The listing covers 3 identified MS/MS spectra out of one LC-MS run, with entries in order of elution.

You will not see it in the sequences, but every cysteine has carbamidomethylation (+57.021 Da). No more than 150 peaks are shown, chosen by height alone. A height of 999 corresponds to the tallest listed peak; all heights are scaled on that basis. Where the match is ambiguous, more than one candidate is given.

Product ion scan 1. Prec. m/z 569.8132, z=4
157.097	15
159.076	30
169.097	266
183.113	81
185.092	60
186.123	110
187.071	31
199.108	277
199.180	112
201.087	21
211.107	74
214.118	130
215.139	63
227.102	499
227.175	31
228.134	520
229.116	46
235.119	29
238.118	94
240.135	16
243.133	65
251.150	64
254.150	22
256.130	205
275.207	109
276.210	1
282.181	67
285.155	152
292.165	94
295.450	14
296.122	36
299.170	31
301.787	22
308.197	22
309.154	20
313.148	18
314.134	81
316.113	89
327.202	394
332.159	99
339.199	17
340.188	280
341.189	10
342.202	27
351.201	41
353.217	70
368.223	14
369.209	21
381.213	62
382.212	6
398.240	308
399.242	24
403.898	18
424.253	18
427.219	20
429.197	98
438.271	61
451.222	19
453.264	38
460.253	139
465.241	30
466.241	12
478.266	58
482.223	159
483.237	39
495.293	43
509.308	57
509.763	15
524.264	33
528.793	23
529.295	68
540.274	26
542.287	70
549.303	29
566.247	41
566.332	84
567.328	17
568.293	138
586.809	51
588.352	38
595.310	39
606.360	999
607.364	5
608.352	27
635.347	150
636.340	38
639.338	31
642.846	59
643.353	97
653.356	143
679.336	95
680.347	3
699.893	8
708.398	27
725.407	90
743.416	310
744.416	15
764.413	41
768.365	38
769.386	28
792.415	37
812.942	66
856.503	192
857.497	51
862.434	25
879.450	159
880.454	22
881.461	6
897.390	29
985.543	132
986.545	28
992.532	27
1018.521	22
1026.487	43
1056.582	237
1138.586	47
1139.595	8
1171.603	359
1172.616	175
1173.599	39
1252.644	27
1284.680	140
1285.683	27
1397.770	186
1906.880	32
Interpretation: INVAPASPELLDAELHPAYKK (secure, 99%)
Monoisotopic mass: 2275.2212 Da; Precursor mass error: +1.1 ppm; Protein: Senescence domain-containing protein (SMACR_00747, A0A8S8ZV82)
Annotation: 157.097 -> internal-SP-CO, 159.076 -> internal-AS, 169.097 -> internal-AP, 185.092 -> internal-SP, 186.123 -> internal-NV-CO, 187.071 -> internal-DA, 199.108 -> internal-PE-CO, 199.180 -> internal-LL-CO, 201.087 -> internal-AE, 211.107 -> b2-NH3, 214.118 -> internal-NV, 215.139 -> internal-EL-CO, 227.102 -> internal-PE, 227.175 -> internal-LL, 228.134 -> b2, 229.116 -> internal-LD, 235.119 -> internal-HP, 238.118 -> internal-PAS-H2O, 240.135 -> internal-APA, 243.133 -> internal-EL, 251.150 -> internal-LH, 256.130 -> internal-PAS, 275.207 -> y2, 276.210 -> y2 M+1, 285.155 -> internal-NVA, 292.165 -> internal-YK, 296.122 -> internal-SPE-H2O, 314.134 -> internal-SPE, 316.113 -> internal-DAE, 327.202 -> b3, 332.159 -> internal-PAY, 339.199 -> internal-VAPA, 340.188 -> internal-PEL, 341.189 -> internal-PEL M+1, 342.202 -> internal-LLD, 381.213 -> b4-NH3, 398.240 -> b4, 399.242 -> b4 M+1, 427.219 -> internal-SPEL, 429.197 -> internal-LDAE, 438.271 -> y3, 460.253 -> internal-PAYK, 478.266 -> b5-NH3, 482.223 -> internal-PASPE, 495.293 -> b5, 509.308 -> y4, 528.793 -> y9^2+, 549.303 -> b6-NH3, 566.332 -> b6, 568.293 -> internal-PELLD, 595.310 -> internal-PASPEL, 606.360 -> y5, 607.364 -> y5 M+1, 635.347 -> b7-H2O, 636.340 -> b7-NH3, 642.846 -> y11^2+, 653.356 -> b7, 743.416 -> y6, 744.416 -> y6 M+1, 856.503 -> y7, 862.434 -> b9-NH3, 879.450 -> b9, 880.454 -> b9 M+1, 881.461 -> b9 M+2, 985.543 -> y8, 986.545 -> y8 M+1, 992.532 -> b10, 1056.582 -> y9, 1171.603 -> y10, 1172.616 -> y10 M+1, 1284.680 -> y11, 1285.683 -> y11 M+1, 1397.770 -> y12

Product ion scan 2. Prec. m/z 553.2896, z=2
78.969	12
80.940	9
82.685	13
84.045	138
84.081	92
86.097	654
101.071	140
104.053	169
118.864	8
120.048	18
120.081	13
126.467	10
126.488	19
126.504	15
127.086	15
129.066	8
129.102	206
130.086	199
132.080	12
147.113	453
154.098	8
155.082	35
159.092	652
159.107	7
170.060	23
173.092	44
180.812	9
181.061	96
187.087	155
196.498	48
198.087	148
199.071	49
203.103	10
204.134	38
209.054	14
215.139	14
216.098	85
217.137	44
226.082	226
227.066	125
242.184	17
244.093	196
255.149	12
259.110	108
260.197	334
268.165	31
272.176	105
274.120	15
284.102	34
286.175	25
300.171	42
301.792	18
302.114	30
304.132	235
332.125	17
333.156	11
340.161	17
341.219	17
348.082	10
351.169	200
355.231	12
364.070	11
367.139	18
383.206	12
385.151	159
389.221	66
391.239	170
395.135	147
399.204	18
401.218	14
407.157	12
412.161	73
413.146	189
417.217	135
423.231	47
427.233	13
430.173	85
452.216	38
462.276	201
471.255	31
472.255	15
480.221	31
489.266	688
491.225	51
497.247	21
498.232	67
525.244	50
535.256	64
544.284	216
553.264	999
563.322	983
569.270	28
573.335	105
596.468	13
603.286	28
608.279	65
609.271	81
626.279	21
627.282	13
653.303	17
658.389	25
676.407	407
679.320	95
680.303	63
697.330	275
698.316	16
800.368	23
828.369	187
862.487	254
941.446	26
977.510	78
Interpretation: QDWITAMIK (secure, 99%)
Monoisotopic mass: 1104.5638 Da; Precursor mass error: +0.8 ppm; Protein: Importin-95 (SMACR_05454, A0A8S8ZI08)
Annotation: 84.045 -> imm. Q-NH3, 84.081 -> imm. K-NH3, 86.097 -> imm. L/I, 101.071 -> a1, 104.053 -> imm. M, 129.102 -> y1-H2O, 130.086 -> y1-NH3, 147.113 -> y1, 155.082 -> internal-TA-H2O, 159.092 -> imm. W, 173.092 -> internal-TA, 215.139 -> internal-IT, 216.098 -> a2, 226.082 -> b2-H2O, 227.066 -> b2-NH3, 244.093 -> b2, 260.197 -> y2, 268.165 -> internal-ITA-H2O, 272.176 -> internal-WI-CO, 274.120 -> internal-DW-CO, 286.175 -> internal-ITA, 300.171 -> internal-WI, 302.114 -> internal-DW, 304.132 -> internal-TAM, 383.206 -> internal-WIT-H2O, 391.239 -> y3, 401.218 -> internal-WIT, 412.161 -> b3-H2O, 413.146 -> b3-NH3, 417.217 -> internal-ITAM, 423.231 -> y7-NH3^2+, 430.173 -> b3, 462.276 -> y4, 472.255 -> internal-WITA, 489.266 -> y8^2+, 525.244 -> b4-H2O, 544.284 -> prec-H2O^2+, 563.322 -> y5, 676.407 -> y6, 697.330 -> b6-H2O, 698.316 -> b6-NH3, 828.369 -> b7-H2O, 862.487 -> y7, 977.510 -> y8

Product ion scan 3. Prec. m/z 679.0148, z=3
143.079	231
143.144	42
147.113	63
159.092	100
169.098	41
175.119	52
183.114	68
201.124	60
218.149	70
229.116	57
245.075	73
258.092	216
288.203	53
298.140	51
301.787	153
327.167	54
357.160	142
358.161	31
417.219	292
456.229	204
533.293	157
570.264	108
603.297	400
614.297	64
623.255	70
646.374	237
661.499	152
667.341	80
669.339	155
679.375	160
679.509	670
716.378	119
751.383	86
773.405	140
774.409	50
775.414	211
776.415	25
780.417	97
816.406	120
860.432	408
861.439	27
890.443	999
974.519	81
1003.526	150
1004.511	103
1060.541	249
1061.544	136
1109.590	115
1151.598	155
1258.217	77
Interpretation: ASSVVDGM[Oxidation]VLSLSGLWGGQR (probable, 90%)
Monoisotopic mass: 2034.0204 Da; Precursor mass error: +1.1 ppm; Protein: NAD(P)-binding domain-containing protein (SMACR_05872, A0A8S8ZKC5)
Annotation: 159.092 -> imm. W, 175.119 -> y1, 327.167 -> b4-H2O, 417.219 -> y4, 603.297 -> y5, 716.378 -> y6, 773.405 -> y7, 774.409 -> y7 M+1, 860.432 -> y8, 861.439 -> y8 M+1, 1060.541 -> y10, 1061.544 -> y10 M+1

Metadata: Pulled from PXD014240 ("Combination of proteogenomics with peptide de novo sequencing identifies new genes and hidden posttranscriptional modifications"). Sample species: Sordaria macrospora. Conditions of this sample: strain: R19027 (wild type); genotype: wild type; genome: PRJNA391581; material: mycelium; time: 7 days; medium: BMM liquid medium; method: trypsin digestion, pH 8. The protein sample was treated with trypsin for digestion.